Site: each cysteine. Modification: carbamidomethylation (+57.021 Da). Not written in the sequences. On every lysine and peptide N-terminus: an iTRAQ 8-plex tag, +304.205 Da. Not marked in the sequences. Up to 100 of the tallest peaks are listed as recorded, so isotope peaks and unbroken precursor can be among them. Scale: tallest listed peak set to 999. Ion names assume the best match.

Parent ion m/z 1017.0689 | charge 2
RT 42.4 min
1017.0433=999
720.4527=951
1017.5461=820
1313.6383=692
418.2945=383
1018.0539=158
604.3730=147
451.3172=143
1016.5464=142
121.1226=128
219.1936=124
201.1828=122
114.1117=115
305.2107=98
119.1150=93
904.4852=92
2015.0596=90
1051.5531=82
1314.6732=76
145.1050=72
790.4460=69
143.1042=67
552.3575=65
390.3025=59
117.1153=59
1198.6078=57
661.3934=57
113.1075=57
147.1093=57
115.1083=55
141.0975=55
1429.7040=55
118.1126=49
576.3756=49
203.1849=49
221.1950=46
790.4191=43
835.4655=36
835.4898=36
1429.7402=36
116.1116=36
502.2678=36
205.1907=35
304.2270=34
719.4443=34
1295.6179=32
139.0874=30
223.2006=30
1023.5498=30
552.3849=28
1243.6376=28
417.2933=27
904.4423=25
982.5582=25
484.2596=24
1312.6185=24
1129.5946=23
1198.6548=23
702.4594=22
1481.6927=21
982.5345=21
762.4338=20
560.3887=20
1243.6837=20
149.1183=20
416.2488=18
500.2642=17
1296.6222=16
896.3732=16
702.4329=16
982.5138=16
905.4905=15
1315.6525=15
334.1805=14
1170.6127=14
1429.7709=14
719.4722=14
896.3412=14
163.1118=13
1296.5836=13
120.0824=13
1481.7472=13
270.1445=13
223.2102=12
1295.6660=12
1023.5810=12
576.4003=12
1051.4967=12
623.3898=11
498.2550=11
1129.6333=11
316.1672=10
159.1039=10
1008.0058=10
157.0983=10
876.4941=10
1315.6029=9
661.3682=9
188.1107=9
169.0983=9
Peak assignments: 113.1075 is tag reporter, 114.1117 is tag reporter, 115.1083 is tag reporter, 116.1116 is tag reporter, 117.1153 is tag reporter, 118.1126 is tag reporter, 119.1150 is tag reporter, 121.1226 is tag reporter, 169.0983 is internal-PA, 270.1445 is internal-PAT, 305.2107 is whole tag, 390.3025 is a1, 418.2945 is b1, 451.3172 is y1, 552.3575 is y2, 576.3756 is a2, 604.3730 is b2, 661.3934 is b3, 702.4329 is y4-H2O, 720.4527 is y4, 790.4460 is b4, 835.4898 is y5, 876.4941 is a5, 904.4852 is b5, 905.4905 is b5 13C, 982.5582 is y6, 1051.5531 is b6, 1129.6333 is y7, 1198.6078 is b7, 1243.6837 is y8, 1295.6179 is b8-H2O, 1296.6222 is b8-H2O 13C, 1313.6383 is b8, 1429.7402 is y10, 1481.7472 is b10
Interpretation: LWGENFFDPATK (prob. 99%)
Modifications: only the fixed ones | Molecular formula: C82[13C]14H141N21[15N]2O25 | Theoretical neutral mass: 2032.0879 Da | Precursor mass error: +17.4 ppm | Explained intensity: 49% | Bonds covered: 10 of 11 | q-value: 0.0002 | Order not fixed by the main ion series: P9-A10

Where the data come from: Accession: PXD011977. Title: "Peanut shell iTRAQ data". Species of origin: Arachis hypogaea. Recorded for this sample: run type: fraction series; material: shell; extract: high-pH reversed-phase peptide fraction; itraq channels: mixed treatment conditions. Cleavage enzyme: trypsin. The instrument was TripleTOF 5600.